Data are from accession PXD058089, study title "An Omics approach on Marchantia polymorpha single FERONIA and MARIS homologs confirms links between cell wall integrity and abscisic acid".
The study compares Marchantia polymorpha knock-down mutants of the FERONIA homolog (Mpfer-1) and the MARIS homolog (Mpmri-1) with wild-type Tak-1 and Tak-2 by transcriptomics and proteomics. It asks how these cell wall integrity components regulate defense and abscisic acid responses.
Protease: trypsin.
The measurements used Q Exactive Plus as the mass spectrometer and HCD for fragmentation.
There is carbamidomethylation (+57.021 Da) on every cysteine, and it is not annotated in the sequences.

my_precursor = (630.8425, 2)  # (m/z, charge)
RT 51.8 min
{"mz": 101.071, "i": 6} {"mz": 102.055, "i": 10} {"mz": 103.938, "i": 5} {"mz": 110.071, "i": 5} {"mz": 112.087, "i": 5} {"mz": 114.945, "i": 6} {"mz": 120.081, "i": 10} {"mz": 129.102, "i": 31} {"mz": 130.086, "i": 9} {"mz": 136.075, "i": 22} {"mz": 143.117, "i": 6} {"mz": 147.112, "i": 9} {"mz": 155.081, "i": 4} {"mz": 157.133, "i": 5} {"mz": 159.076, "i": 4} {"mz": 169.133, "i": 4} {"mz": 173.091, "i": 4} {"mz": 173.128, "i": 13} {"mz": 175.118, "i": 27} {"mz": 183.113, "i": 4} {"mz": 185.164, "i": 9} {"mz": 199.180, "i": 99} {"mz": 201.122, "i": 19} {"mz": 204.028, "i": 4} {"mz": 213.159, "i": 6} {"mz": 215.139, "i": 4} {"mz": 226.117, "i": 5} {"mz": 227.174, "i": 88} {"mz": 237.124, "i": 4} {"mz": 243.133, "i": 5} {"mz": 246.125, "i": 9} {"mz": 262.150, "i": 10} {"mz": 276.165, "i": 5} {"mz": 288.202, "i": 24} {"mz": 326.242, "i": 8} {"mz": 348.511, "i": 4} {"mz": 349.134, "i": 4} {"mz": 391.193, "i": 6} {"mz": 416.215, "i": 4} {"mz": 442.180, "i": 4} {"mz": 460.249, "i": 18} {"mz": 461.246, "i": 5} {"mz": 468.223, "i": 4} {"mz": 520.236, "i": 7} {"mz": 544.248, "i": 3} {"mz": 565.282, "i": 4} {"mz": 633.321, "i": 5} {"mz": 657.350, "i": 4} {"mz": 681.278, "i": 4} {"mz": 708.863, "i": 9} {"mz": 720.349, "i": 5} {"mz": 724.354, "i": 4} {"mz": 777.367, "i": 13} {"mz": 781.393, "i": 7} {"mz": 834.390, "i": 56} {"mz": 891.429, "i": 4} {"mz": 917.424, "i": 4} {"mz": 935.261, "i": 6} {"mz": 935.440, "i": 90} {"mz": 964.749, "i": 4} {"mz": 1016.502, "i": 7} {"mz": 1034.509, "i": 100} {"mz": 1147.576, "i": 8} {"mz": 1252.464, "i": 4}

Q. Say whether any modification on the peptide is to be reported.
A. No, nothing to report.

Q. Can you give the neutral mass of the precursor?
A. 1259.670 Da, where the mass equals 2 times (m/z − 1.00728).

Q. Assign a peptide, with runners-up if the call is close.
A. IIVTGGSLEESR - 0.99

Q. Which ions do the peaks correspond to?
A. y1 (175.118); y2 (262.150); y3 (391.193); y4 (520.236); y5 (633.321); y6 (720.349); y7 (777.367); y8 (834.390); y9 (935.440); y9^2 (468.223); y10 (1034.509); b2 (227.174); b3 (326.242); y9-H2O (917.424); y10-H2O (1016.502); a2 (199.180); int(TG) (159.076); int(VT-CO) (173.128); int(VT-H2O) (183.113); int(IV-CO) (185.164); int(VT) (201.122); int(IV) (213.159); int(LE-CO) (215.139); int(LE) (243.133); imm E (102.055); imm R-NH3 (112.087)

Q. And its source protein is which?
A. TatD related DNase (AXG93_3457s1270, A0A176VZH3), residues 56 to 67 (other genes whose proteins hold it: 1).

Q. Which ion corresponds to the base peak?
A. At m/z 1034.509: y10, corresponding to the last 10 residues (VTGGSLEESR), charge 1+.

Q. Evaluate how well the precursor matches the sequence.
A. Using the theoretical m/z of 630.8433, one obtains an error of -1.3 ppm.

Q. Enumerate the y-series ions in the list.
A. y1, y2, y3, y4, y5, y6, y7, y8, y9 and y10.